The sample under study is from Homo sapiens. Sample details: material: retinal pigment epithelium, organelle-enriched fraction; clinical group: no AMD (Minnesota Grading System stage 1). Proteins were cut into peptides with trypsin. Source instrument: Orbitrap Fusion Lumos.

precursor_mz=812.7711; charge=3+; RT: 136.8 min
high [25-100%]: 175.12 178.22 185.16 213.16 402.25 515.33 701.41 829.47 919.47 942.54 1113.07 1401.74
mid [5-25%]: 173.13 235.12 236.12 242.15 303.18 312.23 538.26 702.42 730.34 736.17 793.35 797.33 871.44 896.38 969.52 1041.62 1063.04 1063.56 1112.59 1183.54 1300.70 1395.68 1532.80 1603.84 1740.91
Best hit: VLVTSVPHAMTGSDVLQWIVQR, probability 99%
Modifications: none
Calculated mass: 2435.2995 Da
Error: -3.3 ppm
Explained intensity: 70%
Protein: Regulator of G-protein signaling 9 (RGS9, O75916)
Order not fixed by the main ion series: V1-L2, T4-V6, G12-D14
Peak annotations: y1 at 175.12; a2 at 185.16; b2 at 213.16; int. LQ at 242.15; y2 at 303.18; b3 at 312.23; y3 at 402.25; y4 at 515.33; y5 at 701.41; y6 at 829.47; y16^2+ at 919.47; y7 at 942.54; y8 at 1041.62; y19^2+ at 1063.04; y20^2+ at 1112.59; y11 at 1300.70; b14 at 1395.68; y12 at 1401.74; y13 at 1532.80; y14 at 1603.84; y15 at 1740.91